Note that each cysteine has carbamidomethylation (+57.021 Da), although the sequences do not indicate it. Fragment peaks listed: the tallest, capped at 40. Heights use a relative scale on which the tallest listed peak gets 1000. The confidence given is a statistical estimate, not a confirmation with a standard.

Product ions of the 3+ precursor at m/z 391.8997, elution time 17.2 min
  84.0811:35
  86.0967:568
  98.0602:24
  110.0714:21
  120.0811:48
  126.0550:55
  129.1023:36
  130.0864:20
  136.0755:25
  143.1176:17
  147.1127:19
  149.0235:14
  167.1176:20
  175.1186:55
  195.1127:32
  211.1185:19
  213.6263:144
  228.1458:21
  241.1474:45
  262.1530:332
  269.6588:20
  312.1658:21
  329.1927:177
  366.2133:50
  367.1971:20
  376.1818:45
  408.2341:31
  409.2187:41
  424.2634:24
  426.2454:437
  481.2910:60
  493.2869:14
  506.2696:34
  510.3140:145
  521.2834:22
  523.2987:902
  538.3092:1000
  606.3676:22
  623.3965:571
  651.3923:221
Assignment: RAPVGGIPPPGR (confidence 99%)
Modifications: none; Molecular formula: C52H88N18O13; Monoisotopic mass: 1172.6778 Da; Precursor error: -0.5 ppm; Explained intensity: 92%; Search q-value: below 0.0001; Taxon: Sordaria macrospora
Identified fragments:
  84.0811:35 = n/a
  86.0967:568 = imm. L/I
  98.0602:24 = n/a
  110.0714:21 = n/a
  120.0811:48 = n/a
  126.0550:55 = n/a
  129.1023:36 = n/a
  130.0864:20 = n/a
  136.0755:25 = n/a
  143.1176:17 = n/a
  147.1127:19 = n/a
  149.0235:14 = n/a
  167.1176:20 = PP-CO internal
  175.1186:55 = y1
  195.1127:32 = PP internal
  211.1185:19 = b2-NH3
  213.6263:144 = y4²⁺
  228.1458:21 = b2
  241.1474:45 = b5²⁺
  262.1530:332 = y5²⁺
  269.6588:20 = b6²⁺
  312.1658:21 = y3-NH3
  329.1927:177 = y3
  366.2133:50 = b8-NH3²⁺
  367.1971:20 = n/a
  376.1818:45 = n/a
  408.2341:31 = y4-H2O
  409.2187:41 = y4-NH3
  424.2634:24 = b4
  426.2454:437 = y4
  481.2910:60 = b5
  493.2869:14 = n/a
  506.2696:34 = y5-NH3
  510.3140:145 = a6
  521.2834:22 = b6-NH3
  523.2987:902 = y5
  538.3092:1000 = b6
  606.3676:22 = n/a
  623.3965:571 = a7
  651.3923:221 = b7

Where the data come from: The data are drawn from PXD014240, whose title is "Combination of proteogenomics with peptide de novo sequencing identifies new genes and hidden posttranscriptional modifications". The sample comes from Sordaria macrospora. Experimental condition: strain: R19027 (wild type); genotype: wild type; genome: PRJNA391581; material: mycelium; time: 7 days; medium: BMM liquid medium; method: trypsin digestion, pH 8. Proteins were subjected to digestion with trypsin.